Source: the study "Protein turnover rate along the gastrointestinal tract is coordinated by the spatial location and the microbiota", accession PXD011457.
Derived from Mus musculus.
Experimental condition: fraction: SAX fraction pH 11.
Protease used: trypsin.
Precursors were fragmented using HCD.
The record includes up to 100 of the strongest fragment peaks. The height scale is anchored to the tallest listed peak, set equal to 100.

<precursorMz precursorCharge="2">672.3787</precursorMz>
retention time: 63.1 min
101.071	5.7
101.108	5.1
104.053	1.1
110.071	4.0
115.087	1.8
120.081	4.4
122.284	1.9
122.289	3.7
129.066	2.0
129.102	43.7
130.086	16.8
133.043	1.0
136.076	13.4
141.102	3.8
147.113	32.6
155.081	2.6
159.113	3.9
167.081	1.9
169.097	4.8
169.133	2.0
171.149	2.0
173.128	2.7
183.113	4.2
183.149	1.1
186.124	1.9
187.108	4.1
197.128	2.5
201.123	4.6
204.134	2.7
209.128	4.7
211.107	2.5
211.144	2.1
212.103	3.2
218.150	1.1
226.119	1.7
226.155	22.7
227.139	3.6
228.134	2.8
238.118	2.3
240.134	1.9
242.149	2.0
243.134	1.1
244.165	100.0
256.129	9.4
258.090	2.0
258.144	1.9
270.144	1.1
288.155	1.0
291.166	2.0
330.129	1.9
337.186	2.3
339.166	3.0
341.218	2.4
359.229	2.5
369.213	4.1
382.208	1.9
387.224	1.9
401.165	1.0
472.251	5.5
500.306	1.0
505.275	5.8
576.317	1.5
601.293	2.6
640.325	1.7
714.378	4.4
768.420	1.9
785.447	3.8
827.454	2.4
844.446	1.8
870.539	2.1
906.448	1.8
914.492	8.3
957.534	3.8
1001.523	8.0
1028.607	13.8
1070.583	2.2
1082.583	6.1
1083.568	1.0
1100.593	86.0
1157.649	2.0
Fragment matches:
y1: 147.113
y2: 244.165
y7: 844.446
y8: 957.534
y10: 1157.649
b2: 187.108
b4: 387.224
b5: 500.306
b7: 785.447
b10: 1100.593
y1-H2O: 129.102
y1-NH3: 130.086
y2-H2O: 226.155
y2-NH3: 227.139
b2-H2O: 169.097
b3-H2O: 256.129
b4-H2O: 369.213
b7-NH3: 768.420
b10-H2O: 1082.583
b10-NH3: 1083.568
a2: 159.113
a4: 359.229
int SL-CO: 173.128
int SL-H2O: 183.113
int SL: 201.123
int IE: 243.134
int SSL-H2O: 270.144
int SSL: 288.155
int RISD: 472.251
imm K: 101.108
Assignment: VSSLIERISDPK (prob. 99%)
Formula: C58H102N16O20; Error: -2.1 ppm; Cleavages seen: 6 of 11; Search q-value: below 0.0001; Stretches of unproven order: V1-S2, S3-L4, E6-R7, I8-D10